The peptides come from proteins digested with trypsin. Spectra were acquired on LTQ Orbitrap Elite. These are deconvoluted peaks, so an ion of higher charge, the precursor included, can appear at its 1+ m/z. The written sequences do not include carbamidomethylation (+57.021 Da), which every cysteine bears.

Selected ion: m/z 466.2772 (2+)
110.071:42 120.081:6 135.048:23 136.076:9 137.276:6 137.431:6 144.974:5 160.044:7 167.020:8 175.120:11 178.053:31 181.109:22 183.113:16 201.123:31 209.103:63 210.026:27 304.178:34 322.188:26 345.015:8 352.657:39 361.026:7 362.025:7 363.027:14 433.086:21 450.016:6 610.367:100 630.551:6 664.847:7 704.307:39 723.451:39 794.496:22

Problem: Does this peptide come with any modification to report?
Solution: No, none to report.

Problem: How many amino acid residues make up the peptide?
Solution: Its length is 8 residues.

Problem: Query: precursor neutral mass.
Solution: 930.540 Da, which is the difference m/z − 1.00728 multiplied by 2.

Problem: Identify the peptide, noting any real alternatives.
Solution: HAIPLPQR [fairly high, 95%]

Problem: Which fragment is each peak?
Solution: 175.120 -> y1 | 610.367 -> y5 | 723.451 -> y6 | 794.496 -> y7 | 209.103 -> b2 | 322.188 -> b3 | 304.178 -> b3-H2O | 181.109 -> a2 | 110.071 -> immonium H

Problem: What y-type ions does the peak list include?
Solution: y1, y5, y6 and y7.